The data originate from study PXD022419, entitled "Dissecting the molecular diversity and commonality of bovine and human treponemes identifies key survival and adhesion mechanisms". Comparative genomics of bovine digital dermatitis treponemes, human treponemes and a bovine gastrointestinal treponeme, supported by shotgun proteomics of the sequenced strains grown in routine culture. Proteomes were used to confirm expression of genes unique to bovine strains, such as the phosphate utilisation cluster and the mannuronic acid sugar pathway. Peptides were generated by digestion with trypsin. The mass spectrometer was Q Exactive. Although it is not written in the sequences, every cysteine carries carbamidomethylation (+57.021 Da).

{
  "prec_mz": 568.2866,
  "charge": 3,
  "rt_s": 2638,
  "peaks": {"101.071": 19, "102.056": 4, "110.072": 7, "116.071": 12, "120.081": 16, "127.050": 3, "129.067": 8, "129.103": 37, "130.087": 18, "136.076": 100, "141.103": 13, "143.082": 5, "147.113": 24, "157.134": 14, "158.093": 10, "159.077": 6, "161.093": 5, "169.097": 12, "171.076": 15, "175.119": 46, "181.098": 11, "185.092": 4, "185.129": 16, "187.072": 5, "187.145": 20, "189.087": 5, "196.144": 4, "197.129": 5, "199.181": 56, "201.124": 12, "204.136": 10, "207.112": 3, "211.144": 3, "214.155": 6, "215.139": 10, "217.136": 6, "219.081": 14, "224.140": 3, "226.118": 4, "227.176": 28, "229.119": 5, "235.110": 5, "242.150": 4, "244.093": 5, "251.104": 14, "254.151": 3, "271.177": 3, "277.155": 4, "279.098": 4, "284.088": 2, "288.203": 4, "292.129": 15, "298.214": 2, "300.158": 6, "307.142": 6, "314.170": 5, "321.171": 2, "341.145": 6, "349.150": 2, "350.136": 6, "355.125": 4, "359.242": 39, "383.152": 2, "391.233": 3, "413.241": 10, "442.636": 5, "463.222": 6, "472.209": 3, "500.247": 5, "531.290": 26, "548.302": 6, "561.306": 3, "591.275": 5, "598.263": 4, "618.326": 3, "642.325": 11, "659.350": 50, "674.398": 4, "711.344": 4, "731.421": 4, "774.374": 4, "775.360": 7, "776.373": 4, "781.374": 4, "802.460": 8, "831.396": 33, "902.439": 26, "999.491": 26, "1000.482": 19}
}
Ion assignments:
  175.12 y1
  288.20 y2
  359.24 y3
  531.29 y5
  659.35 y6
  774.37 y7
  831.40 y8
  902.44 y9
  999.49 y10
  500.25 y10++
  227.18 b2
  298.21 b3
  413.24 b4
  158.09 y1-NH3
  271.18 y2-NH3
  642.33 y6-NH3
  321.17 y6-H2O++
  199.18 a2
  129.07 internal AG
  141.10 internal PA-CO
  157.13 internal IA-CO
  159.08 internal AD-CO
  169.10 internal PA
  185.13 internal IA
  187.07 internal AD
  226.12 internal QP
  244.09 internal DQ
  251.10 internal DY-CO
  279.10 internal DY
  292.13 internal YQ
  300.16 internal IAD
  341.15 internal PAGD
  350.14 internal ADY
  463.22 internal IADY
  101.07 Imm-Q
  136.08 Imm-Y
Interpretation: LIADYQPAGDQGDAIR
Confidence: near certain
Mods: none | Formula: C73H115N21O26 | Calculated mass: 1701.8322 Da | Precursor mass error: +3.4 ppm | Matched intensity: 62% | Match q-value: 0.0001 | Residues whose order the peaks leave open: Y5-Q6, G12-D13